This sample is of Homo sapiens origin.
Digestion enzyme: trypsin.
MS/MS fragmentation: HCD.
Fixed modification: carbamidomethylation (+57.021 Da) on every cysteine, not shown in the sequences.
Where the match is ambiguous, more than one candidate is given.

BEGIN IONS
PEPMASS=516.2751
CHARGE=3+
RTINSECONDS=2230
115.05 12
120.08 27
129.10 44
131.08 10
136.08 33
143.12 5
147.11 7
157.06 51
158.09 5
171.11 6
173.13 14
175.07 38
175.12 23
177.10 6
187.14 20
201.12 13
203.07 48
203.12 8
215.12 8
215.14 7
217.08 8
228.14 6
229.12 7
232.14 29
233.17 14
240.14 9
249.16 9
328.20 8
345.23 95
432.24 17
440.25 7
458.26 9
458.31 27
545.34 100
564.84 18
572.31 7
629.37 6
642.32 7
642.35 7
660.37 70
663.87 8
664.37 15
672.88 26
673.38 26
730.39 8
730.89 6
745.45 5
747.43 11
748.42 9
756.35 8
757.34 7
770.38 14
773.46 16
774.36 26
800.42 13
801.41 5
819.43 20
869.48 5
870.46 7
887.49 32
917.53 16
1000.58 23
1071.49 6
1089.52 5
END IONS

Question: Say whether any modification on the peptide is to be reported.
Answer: Nope.

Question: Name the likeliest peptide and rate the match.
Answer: SDSEKLNLDSIIGR [almost certain]

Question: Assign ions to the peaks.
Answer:
143.12: internal IG-CO
158.09: y1-NH3
171.11: internal IG
173.13: internal SI-CO
175.07: a2
175.12: y1
201.12: internal SI
203.07: b2
215.12: y2-NH3
217.08: internal SE
228.14: internal LN
229.12: internal LD
232.14: y2
328.20: y3-NH3
345.23: y3
458.31: y4
545.34: y5
564.84: y10^2
629.37: y11^2
642.32: b6-H2O
660.37: y6
663.87: y12-H2O^2
664.37: y12-NH3^2
672.88: y12^2
673.38: y12^2+i
730.39: y13^2
757.34: b7-NH3
773.46: y7
887.49: y8
1000.58: y9
1071.49: b10-H2O
1089.52: b10

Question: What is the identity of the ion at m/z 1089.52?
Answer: Identity of m/z 1089.52: b10 - the first 10 residues (SDSEKLNLDS), charge 1+.

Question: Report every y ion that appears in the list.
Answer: y1, y2, y3, y4, y5, y6, y7, y8, y9, y10, y11, y12 and y13.